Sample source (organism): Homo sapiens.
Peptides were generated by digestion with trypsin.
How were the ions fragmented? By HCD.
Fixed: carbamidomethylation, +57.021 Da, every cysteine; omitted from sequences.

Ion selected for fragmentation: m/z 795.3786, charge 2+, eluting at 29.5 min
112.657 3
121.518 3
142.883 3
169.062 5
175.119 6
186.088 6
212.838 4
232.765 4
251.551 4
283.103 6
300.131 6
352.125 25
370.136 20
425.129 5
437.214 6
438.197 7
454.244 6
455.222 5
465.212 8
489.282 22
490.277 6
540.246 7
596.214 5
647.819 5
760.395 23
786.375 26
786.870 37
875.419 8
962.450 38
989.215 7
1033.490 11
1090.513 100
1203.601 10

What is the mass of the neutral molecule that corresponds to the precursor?
Mass (neutral) 1588.743 Da, computed as (m/z − 1.00728) × 2.

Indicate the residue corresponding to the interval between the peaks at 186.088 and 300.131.
They sit 114.043 apart, and that matches asparagine (N) (residue mass 114.043).

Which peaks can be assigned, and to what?
169.062 is b2-NH3 | 175.119 is y1 | 186.088 is b2 | 283.103 is b3-NH3 | 300.131 is b3 | 370.136 is b4-NH3 | 489.282 is y4 | 540.246 is b6-NH3 | 760.395 is y7 | 786.375 is p-H2O++ | 786.870 is p-NH3++ | 875.419 is y8 | 962.450 is y9 | 1033.490 is y10 | 1090.513 is y11 | 1203.601 is y12

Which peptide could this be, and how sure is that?
QGNSLGASDGVDNTVR (0.99)

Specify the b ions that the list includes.
b2 and b3.

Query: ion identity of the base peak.
At m/z 1090.513 the ion is y11, which denotes the last 11 residues (GASDGVDNTVR), charge 1+.

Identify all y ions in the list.
y1, y4, y7, y8, y9, y10, y11 and y12.